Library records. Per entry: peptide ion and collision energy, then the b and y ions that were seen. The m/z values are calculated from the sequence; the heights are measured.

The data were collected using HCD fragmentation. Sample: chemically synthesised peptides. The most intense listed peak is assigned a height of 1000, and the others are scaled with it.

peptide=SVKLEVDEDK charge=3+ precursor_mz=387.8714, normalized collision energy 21
x=147.113 relInt=70 ion=y1+
x=187.108 relInt=160 ion=b2+
x=253.608 relInt=70 ion=y4++
x=262.140 relInt=210 ion=y2+
x=279.168 relInt=100 ion=b5++
x=303.142 relInt=80 ion=y5++
x=315.203 relInt=50 ion=b3+
x=328.703 relInt=20 ion=b6++
x=386.216 relInt=10 ion=b7++
x=391.182 relInt=150 ion=y3+
x=428.287 relInt=80 ion=b4+
x=488.253 relInt=1000 ion=y8++
x=506.209 relInt=850 ion=y4+
x=537.787 relInt=190 ion=y9++
x=557.329 relInt=570 ion=b5+
x=605.278 relInt=250 ion=y5+
x=656.398 relInt=40 ion=b6+
x=734.320 relInt=70 ion=y6+
x=771.425 relInt=10 ion=b7+
x=847.404 relInt=120 ion=y7+

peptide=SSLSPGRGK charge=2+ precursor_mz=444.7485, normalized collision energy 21
x=147.113 relInt=100 ion=y1+
x=175.071 relInt=150 ion=b2+
x=257.658 relInt=70 ion=y5++
x=288.155 relInt=120 ion=b3+
x=301.174 relInt=140 ion=y6++
x=357.716 relInt=440 ion=y7++
x=375.187 relInt=340 ion=b4+
x=401.233 relInt=180 ion=y8++
x=417.257 relInt=250 ion=y4+
x=514.310 relInt=1000 ion=y5+
x=601.342 relInt=750 ion=y6+
x=714.426 relInt=200 ion=y7+
x=742.384 relInt=30 ion=b8+

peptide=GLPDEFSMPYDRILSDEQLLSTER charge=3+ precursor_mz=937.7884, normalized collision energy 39
x=171.113 relInt=80 ion=b2+
x=175.119 relInt=1000 ion=y1+
x=268.166 relInt=70 ion=b3+
x=304.162 relInt=110 ion=y2+
x=405.209 relInt=150 ion=y3+
x=492.241 relInt=350 ion=y4+
x=605.325 relInt=320 ion=y5+
x=718.409 relInt=190 ion=y6+
x=780.423 relInt=580 ion=y13++
x=837.936 relInt=60 ion=y14++
x=846.468 relInt=240 ion=y7+
x=919.468 relInt=50 ion=y15++
x=967.995 relInt=620 ion=y16++
x=975.511 relInt=680 ion=y8+
x=1033.515 relInt=120 ion=y17++
x=1077.031 relInt=290 ion=y18++
x=1090.537 relInt=180 ion=y9+
x=1150.565 relInt=170 ion=y19++
x=1160.562 relInt=40 ion=b20++
x=1177.570 relInt=250 ion=y10+
x=1254.602 relInt=30 ion=b22++
x=1272.600 relInt=110 ion=y21++
x=1290.654 relInt=240 ion=y11+
x=1403.738 relInt=160 ion=y12+

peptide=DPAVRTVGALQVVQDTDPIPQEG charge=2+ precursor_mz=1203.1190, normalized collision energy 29
x=284.124 relInt=10 ion=b3+
x=333.140 relInt=40 ion=y3+
x=430.193 relInt=1000 ion=y4+
x=543.277 relInt=20 ion=y5+
x=554.809 relInt=10 ion=b11++
x=604.343 relInt=20 ion=b12++
x=640.330 relInt=100 ion=y6+
x=739.410 relInt=40 ion=b7+
x=755.357 relInt=20 ion=y7+
x=796.431 relInt=20 ion=b8+
x=867.468 relInt=30 ion=b9+
x=931.984 relInt=10 ion=b18++
x=980.552 relInt=30 ion=b10+
x=988.526 relInt=10 ion=b19++
x=1099.490 relInt=20 ion=y10+
x=1108.611 relInt=30 ion=b11+
x=1207.679 relInt=50 ion=b12+
x=1306.748 relInt=50 ion=b13+
x=1434.806 relInt=20 ion=b14+

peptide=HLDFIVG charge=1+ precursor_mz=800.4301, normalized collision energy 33
x=251.150 relInt=1000 ion=b2+
x=366.177 relInt=530 ion=b3+
x=513.246 relInt=940 ion=b4+
x=626.330 relInt=690 ion=b5+
x=725.398 relInt=240 ion=b6+

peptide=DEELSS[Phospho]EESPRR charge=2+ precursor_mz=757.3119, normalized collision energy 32
x=175.119 relInt=380 ion=y1+
x=245.077 relInt=810 ion=b2+
x=374.119 relInt=1000 ion=b3+
x=428.273 relInt=430 ion=y3+
x=940.388 relInt=280 ion=y7+
x=1027.420 relInt=450 ion=y8+
x=1140.505 relInt=170 ion=y9+

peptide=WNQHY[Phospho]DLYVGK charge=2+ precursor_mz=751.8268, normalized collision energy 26
x=147.113 relInt=210 ion=y1+
x=204.134 relInt=1000 ion=y2+
x=301.130 relInt=160 ion=b2+
x=303.203 relInt=520 ion=y3+
x=429.188 relInt=70 ion=b3+
x=466.266 relInt=200 ion=y4+
x=519.197 relInt=70 ion=b7++
x=537.736 relInt=30 ion=y8++
x=566.247 relInt=80 ion=b4+
x=579.350 relInt=220 ion=y5+
x=600.729 relInt=100 ion=b8++
x=601.766 relInt=140 ion=y9++
x=650.263 relInt=90 ion=b9++
x=658.787 relInt=450 ion=y10++
x=694.377 relInt=20 ion=y6+
x=809.277 relInt=70 ion=b5+
x=924.304 relInt=210 ion=b6+
x=937.407 relInt=180 ion=y7+
x=1037.388 relInt=280 ion=b7+
x=1074.466 relInt=320 ion=y8+
x=1200.451 relInt=760 ion=b8+
x=1299.519 relInt=630 ion=b9+
x=1356.541 relInt=130 ion=b10+

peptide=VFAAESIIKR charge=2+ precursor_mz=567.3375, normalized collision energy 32
x=175.119 relInt=200 ion=y1+
x=247.144 relInt=360 ion=b2+
x=303.214 relInt=40 ion=y2+
x=308.711 relInt=20 ion=y5++
x=318.181 relInt=160 ion=b3+
x=373.232 relInt=30 ion=y6++
x=389.218 relInt=20 ion=b4+
x=408.751 relInt=110 ion=y7++
x=416.298 relInt=60 ion=y3+
x=444.269 relInt=220 ion=y8++
x=517.803 relInt=230 ion=y9++
x=529.382 relInt=60 ion=y4+
x=616.414 relInt=260 ion=y5+
x=745.457 relInt=290 ion=y6+
x=816.494 relInt=450 ion=y7+
x=887.531 relInt=1000 ion=y8+
x=959.556 relInt=150 ion=b9+
x=1034.599 relInt=130 ion=y9+

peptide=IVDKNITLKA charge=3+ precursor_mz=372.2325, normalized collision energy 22
x=213.160 relInt=90 ion=b2+
x=218.150 relInt=70 ion=y2+
x=331.234 relInt=50 ion=y3+
x=394.255 relInt=90 ion=y7++
x=432.282 relInt=130 ion=y4+
x=451.769 relInt=840 ion=y8++
x=456.282 relInt=10 ion=b4+
x=501.303 relInt=1000 ion=y9++
x=545.366 relInt=30 ion=y5+
x=570.325 relInt=50 ion=b5+
x=659.409 relInt=60 ion=y6+
x=784.456 relInt=40 ion=b7+
x=787.504 relInt=10 ion=y7+

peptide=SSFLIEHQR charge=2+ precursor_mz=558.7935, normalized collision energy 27
x=175.071 relInt=140 ion=b2+
x=175.119 relInt=130 ion=y1+
x=303.178 relInt=260 ion=y2+
x=322.140 relInt=710 ion=b3+
x=341.685 relInt=140 ion=y5++
x=398.227 relInt=410 ion=y6++
x=435.224 relInt=470 ion=b4+
x=440.236 relInt=460 ion=y3+
x=471.761 relInt=890 ion=y7++
x=515.277 relInt=270 ion=y8++
x=548.308 relInt=80 ion=b5+
x=569.279 relInt=1000 ion=y4+
x=677.350 relInt=20 ion=b6+
x=682.363 relInt=930 ion=y5+
x=795.447 relInt=390 ion=y6+
x=814.409 relInt=40 ion=b7+
x=942.516 relInt=140 ion=y7+

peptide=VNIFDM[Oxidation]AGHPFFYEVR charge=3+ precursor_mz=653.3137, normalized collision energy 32
x=175.119 relInt=100 ion=y1+
x=214.119 relInt=1000 ion=b2+
x=274.187 relInt=310 ion=y2+
x=327.203 relInt=100 ion=b3+
x=403.230 relInt=40 ion=y3+
x=479.245 relInt=60 ion=y7++
x=547.775 relInt=60 ion=y8++
x=566.293 relInt=70 ion=y4+
x=576.285 relInt=30 ion=y9++
x=611.804 relInt=70 ion=y10++
x=685.322 relInt=130 ion=y11++
x=713.362 relInt=100 ion=y5+
x=742.835 relInt=210 ion=y12++
x=807.371 relInt=20 ion=b7+
x=816.369 relInt=340 ion=y13++
x=860.430 relInt=60 ion=y6+
x=872.911 relInt=110 ion=y14++
x=929.933 relInt=50 ion=y15++
x=957.483 relInt=830 ion=y7+
x=1094.542 relInt=70 ion=y8+
x=1151.563 relInt=90 ion=y9+
x=1222.600 relInt=50 ion=y10+

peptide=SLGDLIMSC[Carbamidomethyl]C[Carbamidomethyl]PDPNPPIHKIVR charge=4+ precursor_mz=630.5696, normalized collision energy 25
x=175.119 relInt=30 ion=y1+
x=201.123 relInt=100 ion=b2+
x=258.145 relInt=30 ion=b3+
x=373.172 relInt=60 ion=b4+
x=390.908 relInt=80 ion=y10+++
x=431.785 relInt=20 ion=y7++
x=461.602 relInt=120 ion=y12+++
x=480.311 relInt=320 ion=y8++
x=486.256 relInt=100 ion=b5+
x=514.945 relInt=100 ion=y13+++
x=537.333 relInt=20 ion=y9++
x=568.289 relInt=70 ion=y14+++
x=585.859 relInt=720 ion=y10++
x=597.299 relInt=50 ion=y15+++
x=599.340 relInt=190 ion=b6+
x=640.980 relInt=70 ion=y16+++
x=643.372 relInt=90 ion=y11++
x=678.674 relInt=20 ion=y17+++
x=691.899 relInt=1000 ion=y12++
x=730.380 relInt=150 ion=b7+
x=749.364 relInt=10 ion=b20+++
x=771.914 relInt=240 ion=y13++
x=773.718 relInt=20 ion=y20+++
x=782.387 relInt=20 ion=b21+++
x=817.412 relInt=30 ion=b8+
x=851.929 relInt=70 ion=y14++
x=862.562 relInt=20 ion=y7+
x=895.445 relInt=120 ion=y15++
x=959.615 relInt=120 ion=y8+
x=960.966 relInt=40 ion=y16++
x=977.443 relInt=20 ion=b9+
x=1137.474 relInt=20 ion=b10+
x=1170.711 relInt=30 ion=y10+

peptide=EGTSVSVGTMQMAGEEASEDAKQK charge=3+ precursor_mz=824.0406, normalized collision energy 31
x=147.113 relInt=260 ion=y1+
x=187.071 relInt=320 ion=b2+
x=275.171 relInt=220 ion=y2+
x=288.119 relInt=180 ion=b3+
x=295.169 relInt=70 ion=y5++
x=375.151 relInt=60 ion=b4+
x=403.206 relInt=70 ion=y7++
x=403.266 relInt=240 ion=y3+
x=474.219 relInt=90 ion=b5+
x=474.303 relInt=420 ion=y4+
x=589.330 relInt=230 ion=y5+
x=596.278 relInt=70 ion=y11++
x=631.797 relInt=110 ion=y12++
x=697.317 relInt=110 ion=y13++
x=718.373 relInt=130 ion=y6+
x=761.346 relInt=140 ion=y14++
x=805.405 relInt=520 ion=y7+
x=818.389 relInt=60 ion=b9+
x=826.866 relInt=230 ion=y15++
x=876.442 relInt=550 ion=y8+
x=905.901 relInt=610 ion=y17++
x=955.435 relInt=300 ion=y18++
x=998.951 relInt=850 ion=y19++
x=1005.485 relInt=370 ion=y9+
x=1134.527 relInt=200 ion=y10+
x=1191.549 relInt=1000 ion=y11+
x=1262.586 relInt=890 ion=y12+
x=1393.626 relInt=530 ion=y13+
x=1521.685 relInt=100 ion=y14+
x=1652.725 relInt=70 ion=y15+